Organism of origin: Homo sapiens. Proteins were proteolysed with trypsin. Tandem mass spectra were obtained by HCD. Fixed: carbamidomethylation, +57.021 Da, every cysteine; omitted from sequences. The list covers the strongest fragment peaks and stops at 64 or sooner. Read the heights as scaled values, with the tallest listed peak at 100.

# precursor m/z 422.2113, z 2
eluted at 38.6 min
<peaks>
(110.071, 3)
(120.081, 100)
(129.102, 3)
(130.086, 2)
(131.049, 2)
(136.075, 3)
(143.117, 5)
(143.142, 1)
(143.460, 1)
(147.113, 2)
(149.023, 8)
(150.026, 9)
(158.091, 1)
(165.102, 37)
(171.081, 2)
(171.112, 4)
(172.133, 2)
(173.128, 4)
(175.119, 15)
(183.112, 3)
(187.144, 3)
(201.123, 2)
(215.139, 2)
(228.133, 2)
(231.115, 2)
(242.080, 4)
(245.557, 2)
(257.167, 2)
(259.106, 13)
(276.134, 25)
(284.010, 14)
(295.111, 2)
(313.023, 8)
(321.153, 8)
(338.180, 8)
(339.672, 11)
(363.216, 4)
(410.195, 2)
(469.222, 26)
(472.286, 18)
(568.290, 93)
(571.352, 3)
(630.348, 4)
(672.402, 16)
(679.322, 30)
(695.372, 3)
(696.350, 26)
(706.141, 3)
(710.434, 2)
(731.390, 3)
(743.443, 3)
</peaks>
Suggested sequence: FQVMYR
Reliability: 0.99
Monoisotopic mass: 842.4109 Da; Precursor mass error: -3.4 ppm; Source protein: Transforming growth factor-beta receptor-associated protein 1 (TGFBRAP1, Q8WUH2); Protein positions: 345-350; Protein's organism: Homo sapiens; Neutral mass: 842.408 Da; Order taken from the database: none
Assigned peaks:
120.081  F immonium
136.075  Y immonium
158.091  y1-NH3+
175.119  y1+
228.133  internal QV
231.115  internal VM
259.106  b2-NH3+
276.134  b2+
295.111  internal MY
321.153  y2-NH3+
338.180  y2+
469.222  y3+
568.290  y4+
679.322  y5-NH3+
696.350  y5+